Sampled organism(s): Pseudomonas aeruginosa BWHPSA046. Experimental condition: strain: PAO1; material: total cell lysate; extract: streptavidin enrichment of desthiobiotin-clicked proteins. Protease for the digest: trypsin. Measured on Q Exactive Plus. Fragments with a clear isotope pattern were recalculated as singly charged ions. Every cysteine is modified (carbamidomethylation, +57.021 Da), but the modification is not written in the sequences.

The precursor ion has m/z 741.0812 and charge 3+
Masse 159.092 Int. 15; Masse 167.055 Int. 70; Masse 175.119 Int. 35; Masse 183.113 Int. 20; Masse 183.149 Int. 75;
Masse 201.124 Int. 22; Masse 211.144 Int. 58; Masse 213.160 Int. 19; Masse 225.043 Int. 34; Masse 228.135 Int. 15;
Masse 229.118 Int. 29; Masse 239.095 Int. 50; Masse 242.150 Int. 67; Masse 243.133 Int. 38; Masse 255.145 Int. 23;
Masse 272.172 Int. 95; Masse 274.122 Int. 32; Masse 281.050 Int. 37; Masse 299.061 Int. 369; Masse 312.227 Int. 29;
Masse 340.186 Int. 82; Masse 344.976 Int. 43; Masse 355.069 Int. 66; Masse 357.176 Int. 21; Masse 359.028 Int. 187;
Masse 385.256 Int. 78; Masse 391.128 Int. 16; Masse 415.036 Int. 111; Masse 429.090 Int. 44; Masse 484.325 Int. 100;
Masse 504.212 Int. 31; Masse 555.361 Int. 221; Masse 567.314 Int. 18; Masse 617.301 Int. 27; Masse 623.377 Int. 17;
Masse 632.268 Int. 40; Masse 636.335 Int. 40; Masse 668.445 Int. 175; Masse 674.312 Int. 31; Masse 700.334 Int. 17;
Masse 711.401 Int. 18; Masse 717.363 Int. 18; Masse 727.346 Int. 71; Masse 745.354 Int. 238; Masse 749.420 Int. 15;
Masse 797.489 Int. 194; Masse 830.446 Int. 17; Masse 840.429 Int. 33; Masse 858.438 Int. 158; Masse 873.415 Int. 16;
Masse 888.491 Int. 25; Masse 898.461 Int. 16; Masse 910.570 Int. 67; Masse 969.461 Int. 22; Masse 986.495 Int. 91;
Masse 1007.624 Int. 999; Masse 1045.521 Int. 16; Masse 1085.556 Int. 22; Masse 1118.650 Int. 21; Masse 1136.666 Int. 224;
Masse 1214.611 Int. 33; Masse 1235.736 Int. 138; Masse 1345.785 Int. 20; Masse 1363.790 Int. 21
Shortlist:
1) LCTELGALQVEPLEIAVIPR [99%]
PTMs: only the fixed ones; Chemical formula: C99H169N25O30S; Explained intensity: 74%; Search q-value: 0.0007; Protein: Homogentisate 1,2-dioxygenase (hmgA, Q9X4G0); Protein's organism: Pseudomonas aeruginosa; Precursor neutral mass: 2220.222 Da
Labelled peaks: 175.119 -> y1, 183.149 -> internal PL-CO, 201.124 -> internal VE-CO, 211.144 -> internal PL, 213.160 -> internal VI, 228.135 -> internal QV, 229.118 -> internal VE, 242.150 -> internal LQ, 243.133 -> internal EL, 255.145 -> y2-NH3, 272.172 -> y2, 274.122 -> b2, 340.186 -> internal EPL, 357.176 -> internal QVE, 385.256 -> y3, 391.128 -> internal CTE, 484.325 -> y4, 504.212 -> b4, 555.361 -> y5, 617.301 -> b5, 623.377 -> internal PLEIAV, 668.445 -> y6, 674.312 -> b6, 717.363 -> a7, 727.346 -> b7-H2O, 745.354 -> b7, 797.489 -> y7, 830.446 -> a8, 840.429 -> b8-H2O, 858.438 -> b8, 910.570 -> y8, 986.495 -> b9, 1007.624 -> y9, 1085.556 -> b10, 1118.650 -> y10-H2O, 1136.666 -> y10, 1214.611 -> b11, 1235.736 -> y11, 1345.785 -> y12-H2O, 1363.790 -> y12